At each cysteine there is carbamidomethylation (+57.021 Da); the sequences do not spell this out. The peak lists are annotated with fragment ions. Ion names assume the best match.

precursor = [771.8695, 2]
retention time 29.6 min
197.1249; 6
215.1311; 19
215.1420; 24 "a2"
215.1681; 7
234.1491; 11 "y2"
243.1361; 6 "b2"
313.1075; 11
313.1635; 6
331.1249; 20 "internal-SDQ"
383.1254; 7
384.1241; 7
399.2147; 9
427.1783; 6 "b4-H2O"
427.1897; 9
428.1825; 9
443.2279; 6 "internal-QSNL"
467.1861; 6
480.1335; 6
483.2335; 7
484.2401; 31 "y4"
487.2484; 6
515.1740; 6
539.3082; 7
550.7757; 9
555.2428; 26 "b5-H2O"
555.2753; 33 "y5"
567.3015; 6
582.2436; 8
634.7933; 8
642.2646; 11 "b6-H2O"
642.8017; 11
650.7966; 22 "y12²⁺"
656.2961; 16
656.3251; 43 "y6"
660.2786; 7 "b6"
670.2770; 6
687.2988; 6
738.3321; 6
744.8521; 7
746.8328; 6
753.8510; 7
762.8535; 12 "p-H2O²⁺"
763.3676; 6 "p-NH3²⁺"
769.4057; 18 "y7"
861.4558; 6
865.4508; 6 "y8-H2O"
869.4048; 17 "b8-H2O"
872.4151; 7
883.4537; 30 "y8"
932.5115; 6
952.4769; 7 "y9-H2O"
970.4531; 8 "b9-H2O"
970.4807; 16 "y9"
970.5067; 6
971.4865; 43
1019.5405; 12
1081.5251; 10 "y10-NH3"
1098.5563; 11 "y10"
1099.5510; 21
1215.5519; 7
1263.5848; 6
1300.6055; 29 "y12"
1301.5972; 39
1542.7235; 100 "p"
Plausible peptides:
#1 EISDQSNLTASYSK: 99%
PTMs: none
Theoretical neutral mass: 1541.7209 Da
Cleavages seen: 9 of 13
Protein match: Outer membrane receptor for ferrienterochelin and colicins (SAMN05444388_102341, A0A1M5J1B1)
Measured neutral mass: 1541.724 Da
Order taken from the database: E1-I2, S3-D4, S11-Y12, S13-K14

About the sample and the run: Organism: Flavobacterium johnsoniae. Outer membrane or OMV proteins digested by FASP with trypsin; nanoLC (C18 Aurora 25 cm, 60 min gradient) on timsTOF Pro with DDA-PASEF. Enzyme used for proteolysis: trypsin. Instrument | timsTOF Pro.